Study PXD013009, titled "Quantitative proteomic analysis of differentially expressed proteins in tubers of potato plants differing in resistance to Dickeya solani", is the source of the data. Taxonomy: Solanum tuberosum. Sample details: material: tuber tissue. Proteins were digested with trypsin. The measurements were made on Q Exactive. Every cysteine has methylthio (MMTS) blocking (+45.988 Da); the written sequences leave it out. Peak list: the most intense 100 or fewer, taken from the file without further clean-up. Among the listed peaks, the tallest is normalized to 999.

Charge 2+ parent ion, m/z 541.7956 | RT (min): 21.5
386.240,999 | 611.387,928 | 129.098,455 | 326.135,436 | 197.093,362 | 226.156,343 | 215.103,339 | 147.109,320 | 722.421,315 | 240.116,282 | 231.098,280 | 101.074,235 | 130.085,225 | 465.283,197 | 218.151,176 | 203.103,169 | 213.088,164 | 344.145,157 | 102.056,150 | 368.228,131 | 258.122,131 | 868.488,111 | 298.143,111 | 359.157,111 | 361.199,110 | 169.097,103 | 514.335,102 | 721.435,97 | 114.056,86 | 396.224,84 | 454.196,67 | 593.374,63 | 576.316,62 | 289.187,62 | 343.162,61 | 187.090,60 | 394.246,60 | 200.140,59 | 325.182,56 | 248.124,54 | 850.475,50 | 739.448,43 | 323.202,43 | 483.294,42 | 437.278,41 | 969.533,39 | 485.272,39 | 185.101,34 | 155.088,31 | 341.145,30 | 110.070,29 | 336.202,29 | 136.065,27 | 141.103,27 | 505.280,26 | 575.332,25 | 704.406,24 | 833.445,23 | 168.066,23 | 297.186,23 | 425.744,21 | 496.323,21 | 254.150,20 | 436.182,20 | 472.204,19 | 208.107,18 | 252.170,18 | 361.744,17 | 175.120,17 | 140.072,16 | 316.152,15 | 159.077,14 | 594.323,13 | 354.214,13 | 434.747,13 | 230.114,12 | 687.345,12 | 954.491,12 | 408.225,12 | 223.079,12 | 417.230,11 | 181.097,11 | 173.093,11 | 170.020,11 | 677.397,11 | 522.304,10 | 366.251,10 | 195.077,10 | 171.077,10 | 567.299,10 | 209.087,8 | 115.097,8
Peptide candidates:
* (ac)-ATEQPKPAAK, 99%
Monoisotopic mass: 1081.5768 Da; Cleavages seen: 8 of 9; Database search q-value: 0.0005; Protein: 26S proteasome complex subunit SEM1 (KY290_018705, A0ABQ7VEZ3); Position in protein: 2-11; Protein's organism: Solanum tuberosum; Observed mass: 1081.577 Da; Order not shown by the fragments: A9-K10
Labelled peaks: 102.056 E immonium, 114.056 b1, 130.085 y1-NH3, 141.103 int. PA-CO, 169.097 int. PA, 197.093 b2-H2O, 200.140 y2-H2O, 203.103 int. TE-CO, 213.088 int. TE-H2O, 215.103 b2, 218.151 y2, 226.156 int. PK, 231.098 int. TE, 289.187 y3, 316.152 a3, 326.135 b3-H2O, 341.145 int. TEQ-H2O, 344.145 b3, 354.214 int. QPK, 359.157 int. TEQ, 368.228 y4-H2O, 386.240 y4, 394.246 int. PKPA, 425.744 y8-H2O 2+, 434.747 y8 2+, 454.196 b4-H2O, 465.283 int. PKPAA, 472.204 b4, 485.272 y9 2+, 514.335 y5, 611.387 y6, 722.421 y7-NH3, 739.448 y7, 850.475 y8-H2O, 868.488 y8, 969.533 y9